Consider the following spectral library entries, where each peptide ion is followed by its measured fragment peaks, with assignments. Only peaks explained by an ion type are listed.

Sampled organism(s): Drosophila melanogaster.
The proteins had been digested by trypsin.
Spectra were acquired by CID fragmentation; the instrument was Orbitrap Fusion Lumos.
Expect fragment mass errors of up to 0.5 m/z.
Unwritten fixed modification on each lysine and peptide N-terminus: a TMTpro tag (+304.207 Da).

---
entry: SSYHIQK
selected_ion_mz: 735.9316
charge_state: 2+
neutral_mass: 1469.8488
data:
  - mz: 392.26
    intensity: 0.150
    ion: "b1"
  - mz: 451.34
    intensity: 0.632
    ion: "y1 or a2"
  - mz: 479.27
    intensity: 0.135
    ion: "b2"
  - mz: 562.35
    intensity: 0.257
    ion: "y2-NH3"
  - mz: 579.35
    intensity: 0.719
    ion: "y2"
  - mz: 642.40
    intensity: 0.384
    ion: "b3"
  - mz: 692.50
    intensity: 0.803
    ion: "y3"
  - mz: 727.10
    intensity: 1.000
    ion: "prec-H2O^2+"
  - mz: 751.41
    intensity: 0.142
    ion: "a4"
  - mz: 779.45
    intensity: 0.796
    ion: "b4"
  - mz: 829.54
    intensity: 0.545
    ion: "y4"
  - mz: 864.57
    intensity: 0.124
    ion: "a5"
  - mz: 892.53
    intensity: 0.898
    ion: "b5"
  - mz: 992.59
    intensity: 0.249
    ion: "y5"
  - mz: 1020.55
    intensity: 0.730
    ion: "b6"
  - mz: 1021.48
    intensity: 0.118
    ion: "b6 isotope"
  - mz: 1079.67
    intensity: 0.336
    ion: "y6"
Match confidence: firm, 98%

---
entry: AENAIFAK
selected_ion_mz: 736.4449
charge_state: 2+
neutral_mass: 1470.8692
data:
  - mz: 376.25
    intensity: 0.257
    ion: "b1"
  - mz: 451.34
    intensity: 0.943
    ion: "y1"
  - mz: 505.24
    intensity: 0.226
    ion: "b2"
  - mz: 522.34
    intensity: 0.360
    ion: "y2"
  - mz: 669.45
    intensity: 0.773
    ion: "y3"
  - mz: 690.45
    intensity: 0.389
    ion: "b4"
  - mz: 727.61
    intensity: 1.000
    ion: "prec-H2O^2+"
  - mz: 782.56
    intensity: 0.225
    ion: "y4"
  - mz: 803.48
    intensity: 0.688
    ion: "b5"
  - mz: 950.47
    intensity: 0.310
    ion: "b6"
  - mz: 967.65
    intensity: 0.306
    ion: "y6"
  - mz: 1021.59
    intensity: 0.383
    ion: "b7"
Match confidence: firm, 99%

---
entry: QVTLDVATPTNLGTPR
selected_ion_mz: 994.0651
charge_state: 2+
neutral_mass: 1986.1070
data:
  - mz: 433.37
    intensity: 0.376
    ion: "b1"
  - mz: 532.39
    intensity: 0.255
    ion: "b2"
  - mz: 633.47
    intensity: 0.185
    ion: "b3"
  - mz: 728.48
    intensity: 0.095
    ion: "b4-H2O"
  - mz: 746.49
    intensity: 0.191
    ion: "b4"
  - mz: 855.48
    intensity: 0.676
    ion: "y8"
  - mz: 856.54
    intensity: 0.102
    ion: "y8 isotope"
  - mz: 861.49
    intensity: 1.000
    ion: "b5"
  - mz: 862.49
    intensity: 0.103
    ion: "b5 isotope"
  - mz: 956.54
    intensity: 0.346
    ion: "y9"
  - mz: 960.57
    intensity: 0.349
    ion: "b6"
  - mz: 985.21
    intensity: 0.554
    ion: "prec-H2O^2+"
  - mz: 1027.57
    intensity: 0.396
    ion: "y10"
  - mz: 1031.63
    intensity: 0.333
    ion: "b7"
  - mz: 1114.73
    intensity: 0.205
    ion: "b8-H2O"
  - mz: 1126.65
    intensity: 0.786
    ion: "y11"
  - mz: 1127.60
    intensity: 0.158
    ion: "y11 isotope"
  - mz: 1132.68
    intensity: 0.344
    ion: "b8"
  - mz: 1133.71
    intensity: 0.115
    ion: "b8 isotope"
  - mz: 1241.67
    intensity: 0.407
    ion: "y12"
  - mz: 1242.61
    intensity: 0.125
    ion: "y12 isotope"
  - mz: 1354.78
    intensity: 0.184
    ion: "y13"
  - mz: 1455.82
    intensity: 0.498
    ion: "y14"
  - mz: 1456.85
    intensity: 0.141
    ion: "y14 isotope"
  - mz: 1554.89
    intensity: 0.401
    ion: "y15"
  - mz: 1555.86
    intensity: 0.118
    ion: "y15 isotope"
Match confidence: firm, 99%